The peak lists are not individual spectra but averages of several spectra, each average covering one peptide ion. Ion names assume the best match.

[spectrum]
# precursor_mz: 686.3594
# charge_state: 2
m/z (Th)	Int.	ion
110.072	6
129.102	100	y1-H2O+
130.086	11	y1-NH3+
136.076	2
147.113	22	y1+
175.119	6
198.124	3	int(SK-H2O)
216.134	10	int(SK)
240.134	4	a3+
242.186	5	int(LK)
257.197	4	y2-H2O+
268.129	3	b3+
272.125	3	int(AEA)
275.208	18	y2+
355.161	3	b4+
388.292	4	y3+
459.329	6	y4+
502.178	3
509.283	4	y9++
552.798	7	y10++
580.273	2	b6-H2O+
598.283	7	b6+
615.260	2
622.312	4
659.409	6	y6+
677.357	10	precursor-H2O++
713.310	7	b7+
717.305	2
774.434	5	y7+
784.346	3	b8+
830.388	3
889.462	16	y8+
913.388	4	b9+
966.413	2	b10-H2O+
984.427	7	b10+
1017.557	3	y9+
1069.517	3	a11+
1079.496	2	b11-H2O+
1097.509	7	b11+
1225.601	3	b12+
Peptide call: E(-18.01)GVSKDDAEALKK, probability 99%
Mods: cyclisation to pyroglutamate on E1
Elemental formula: C58H98N16O22
Calculated monoisotopic mass: 1370.7042 Da
Share of listed intensity explained: 91%
Cleavages seen: 10 of 12
Organism: Escherichia coli

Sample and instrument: Source species: Escherichia coli. Tandem mass spectra were obtained by HCD.